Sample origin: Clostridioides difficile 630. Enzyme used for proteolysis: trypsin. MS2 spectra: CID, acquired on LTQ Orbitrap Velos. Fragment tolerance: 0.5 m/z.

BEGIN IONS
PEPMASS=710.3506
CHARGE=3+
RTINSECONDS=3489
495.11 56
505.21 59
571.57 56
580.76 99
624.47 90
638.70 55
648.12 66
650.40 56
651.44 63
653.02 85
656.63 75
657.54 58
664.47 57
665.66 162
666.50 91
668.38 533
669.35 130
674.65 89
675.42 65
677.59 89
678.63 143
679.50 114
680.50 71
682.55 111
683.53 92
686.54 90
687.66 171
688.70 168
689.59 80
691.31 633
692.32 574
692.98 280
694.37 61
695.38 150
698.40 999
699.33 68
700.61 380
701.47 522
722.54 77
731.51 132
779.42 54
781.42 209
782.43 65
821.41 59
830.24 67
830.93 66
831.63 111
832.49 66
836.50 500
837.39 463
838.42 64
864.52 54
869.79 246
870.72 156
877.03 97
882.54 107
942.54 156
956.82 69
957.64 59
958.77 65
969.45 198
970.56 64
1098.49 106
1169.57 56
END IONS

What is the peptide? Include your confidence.
#1 EKIEAFNQAESTIYQTEK - confident

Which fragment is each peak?
505.21 → y_4
580.76 → b_10(2+)
624.47 → b_11(2+)
650.40 → y_5-18
668.38 → y_5
669.35 → y_5 13C
701.47 → b_6-17
731.51 → b_13(2+)
781.42 → y_6
782.43 → y_6 13C
864.52 → y_7-18
877.03 → b_15(2+)
882.54 → y_7
942.54 → b_8-18
969.45 → y_8
970.56 → y_8 13C
1098.49 → y_9
1169.57 → y_10

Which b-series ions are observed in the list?
b10, b11, b13 and b15.

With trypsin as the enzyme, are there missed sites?
n = 1; after K2.

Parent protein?
Chaperone protein DnaK (dnaK, Q182E8), residues 503 to 520.